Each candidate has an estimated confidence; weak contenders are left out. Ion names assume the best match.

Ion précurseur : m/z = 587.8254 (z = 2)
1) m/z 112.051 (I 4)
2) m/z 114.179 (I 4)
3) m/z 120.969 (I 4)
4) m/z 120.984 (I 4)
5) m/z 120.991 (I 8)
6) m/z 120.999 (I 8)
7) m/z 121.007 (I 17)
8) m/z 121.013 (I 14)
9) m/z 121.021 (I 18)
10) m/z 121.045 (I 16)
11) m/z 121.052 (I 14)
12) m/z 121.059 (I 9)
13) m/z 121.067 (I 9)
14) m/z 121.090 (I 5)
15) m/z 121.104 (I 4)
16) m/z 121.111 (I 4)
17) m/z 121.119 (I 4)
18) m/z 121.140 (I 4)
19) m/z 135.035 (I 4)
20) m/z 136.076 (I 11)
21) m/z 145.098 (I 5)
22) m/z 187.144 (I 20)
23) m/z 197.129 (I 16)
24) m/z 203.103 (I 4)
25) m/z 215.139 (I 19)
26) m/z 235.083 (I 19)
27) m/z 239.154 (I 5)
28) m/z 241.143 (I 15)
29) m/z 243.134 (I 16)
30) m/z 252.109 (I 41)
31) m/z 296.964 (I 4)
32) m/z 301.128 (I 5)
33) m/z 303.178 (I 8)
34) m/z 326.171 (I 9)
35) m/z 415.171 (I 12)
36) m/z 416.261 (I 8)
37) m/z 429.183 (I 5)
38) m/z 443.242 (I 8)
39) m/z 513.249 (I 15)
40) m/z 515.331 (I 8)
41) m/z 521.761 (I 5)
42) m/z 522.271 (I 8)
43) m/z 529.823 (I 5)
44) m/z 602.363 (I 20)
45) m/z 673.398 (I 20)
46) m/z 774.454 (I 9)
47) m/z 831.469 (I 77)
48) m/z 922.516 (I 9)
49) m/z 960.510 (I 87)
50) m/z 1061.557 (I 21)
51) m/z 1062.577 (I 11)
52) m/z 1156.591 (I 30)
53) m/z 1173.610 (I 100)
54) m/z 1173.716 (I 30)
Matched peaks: 187.144: a2, 197.129: b2-H2O, 215.139: b2, 303.178: y2, 326.171: b3-H2O, 416.261: y3, 515.331: y4, 602.363: y5, 673.398: y6, 774.454: y7, 831.469: y8, 960.510: y9, 1061.557: y10
Top candidate: ITEGTASVLQR
Confidence: near certain, 99%
Competing matches: nothing close
Modified residues: none
Mass error: +0.8 ppm
Share of listed intensity explained: 38%

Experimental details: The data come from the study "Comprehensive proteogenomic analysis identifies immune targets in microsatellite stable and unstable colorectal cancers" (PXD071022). The origin of the sample is Homo sapiens. No protease step here; the peptides were measured undigested. Data acquired on Orbitrap Ascend.